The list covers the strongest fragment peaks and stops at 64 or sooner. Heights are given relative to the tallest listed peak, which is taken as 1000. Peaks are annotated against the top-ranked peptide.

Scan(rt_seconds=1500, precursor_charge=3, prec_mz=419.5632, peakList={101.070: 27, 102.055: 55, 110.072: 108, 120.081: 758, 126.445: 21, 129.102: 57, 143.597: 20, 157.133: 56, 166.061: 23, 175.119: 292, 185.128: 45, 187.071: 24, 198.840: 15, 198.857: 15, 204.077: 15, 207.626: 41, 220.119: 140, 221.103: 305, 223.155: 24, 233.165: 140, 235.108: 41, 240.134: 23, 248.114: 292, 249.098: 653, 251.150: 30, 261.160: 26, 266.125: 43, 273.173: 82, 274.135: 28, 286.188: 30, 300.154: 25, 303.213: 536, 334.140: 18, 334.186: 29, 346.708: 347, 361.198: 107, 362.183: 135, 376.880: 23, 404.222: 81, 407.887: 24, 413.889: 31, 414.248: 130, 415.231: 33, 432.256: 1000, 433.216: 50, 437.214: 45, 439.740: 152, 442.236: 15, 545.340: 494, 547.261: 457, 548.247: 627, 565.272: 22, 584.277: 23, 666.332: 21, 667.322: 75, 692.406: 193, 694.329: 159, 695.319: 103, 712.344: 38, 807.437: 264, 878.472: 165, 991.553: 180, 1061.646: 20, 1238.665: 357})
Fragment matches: a1 at 101.07; E immonium at 102.06; H immonium at 110.07; F immonium at 120.08; y2-NH3(2+) at 143.60; int. IA-CO at 157.13; y1 at 175.12; int. IA at 185.13; int. AD at 187.07; y3-H2O(2+) at 207.63; int. HI-CO at 223.16; int. FL-CO at 233.17; b2-H2O at 248.11; b2-NH3 at 249.10; int. HI at 251.15; int. FL at 261.16; b2 at 266.13; y4(2+) at 273.17; b5-H2O(2+) at 274.14; y2-NH3 at 286.19; int. IAD at 300.15; y2 at 303.21; int. ADF at 334.14; y5(2+) at 346.71; b3-H2O at 361.20; b3-NH3 at 362.18; y6(2+) at 404.22; precursor-NH3(3+) at 413.89; y3-H2O at 414.25; y3-NH3 at 415.23; y3 at 432.26; b4-NH3 at 433.22; int. HIAD at 437.21; y7(2+) at 439.74; y4 at 545.34; b5-H2O at 547.26; b5-NH3 at 548.25; b5 at 565.27; y5 at 692.41; b6-H2O at 694.33; b6-NH3 at 695.32; b6 at 712.34; y6 at 807.44; y7 at 878.47; y8 at 991.55
Assignment: QHIADFLEKR
Conf.: 99%
Other candidates: n/a
PTMs: none
Explained intensity: 87%
Bond coverage: 8 of 9
Protein match: Glutamate pyruvate transaminase (SMACR_06144, A0A8S8ZJI5)
Order not fixed by the main ion series: Q1-H2

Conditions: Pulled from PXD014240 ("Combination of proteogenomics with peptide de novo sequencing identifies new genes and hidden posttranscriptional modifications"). The sample material stems from Sordaria macrospora. Recorded for this sample: strain: R19027 (wild type); genotype: wild type; genome: PRJNA391581; material: mycelium; time: 7 days; medium: BMM liquid medium; method: trypsin digestion, pH 8. Proteins were subjected to digestion with trypsin.